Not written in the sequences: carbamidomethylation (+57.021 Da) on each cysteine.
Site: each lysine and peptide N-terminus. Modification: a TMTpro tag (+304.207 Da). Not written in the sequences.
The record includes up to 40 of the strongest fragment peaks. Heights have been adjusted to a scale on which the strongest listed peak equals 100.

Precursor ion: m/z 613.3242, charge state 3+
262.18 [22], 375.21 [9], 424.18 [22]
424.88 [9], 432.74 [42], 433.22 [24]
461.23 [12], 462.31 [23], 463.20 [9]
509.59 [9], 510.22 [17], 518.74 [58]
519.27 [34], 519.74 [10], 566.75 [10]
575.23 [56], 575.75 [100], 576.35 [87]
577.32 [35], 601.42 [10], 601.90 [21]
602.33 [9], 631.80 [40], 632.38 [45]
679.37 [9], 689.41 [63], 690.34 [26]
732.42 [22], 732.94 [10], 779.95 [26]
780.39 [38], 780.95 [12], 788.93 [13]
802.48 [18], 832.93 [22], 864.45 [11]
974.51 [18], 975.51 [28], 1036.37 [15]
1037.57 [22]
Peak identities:
m/z 262.18: y2
m/z 375.21: y3
m/z 462.31: y4
m/z 576.35: y5
m/z 689.41: y6
m/z 802.48: y7
m/z 974.51: y9
m/z 679.37: b4
m/z 864.45: b6
m/z 432.74: b6^2
m/z 461.23: b7^2
m/z 1036.37: b8
m/z 518.74: b8^2
m/z 575.75: b9^2
m/z 631.80: b10^2
m/z 732.42: b12^2
m/z 788.93: b13^2
m/z 779.95: b13-18^2
m/z 463.20: y4 isotope
m/z 577.32: y5 isotope
m/z 690.34: y6 isotope
Rank 1: SATDNAGDLINSLSR 0.99
Chemical formula: C69[13C]7H129N21[15N]2O29
Error: +0.3 ppm
Intensity explained: 62%
Bond coverage: 9 of 14
From protein: ATP synthase gamma chain (atpG, A0A291QG19)
Location: 258-272
Protein's organism: Streptomyces formicae
Observed mass: 1836.951 Da

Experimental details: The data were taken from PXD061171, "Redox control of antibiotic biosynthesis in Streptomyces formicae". The sample under study is from Streptomyces formicae. The sample: material: whole-cell biomass; medium: SFM agar; time: 5 days growth. The proteins had been digested by trypsin. Mass spectrometer: Orbitrap Eclipse. Fragmentation method: CID. The fragment scans are low resolution (about ±0.5 m/z).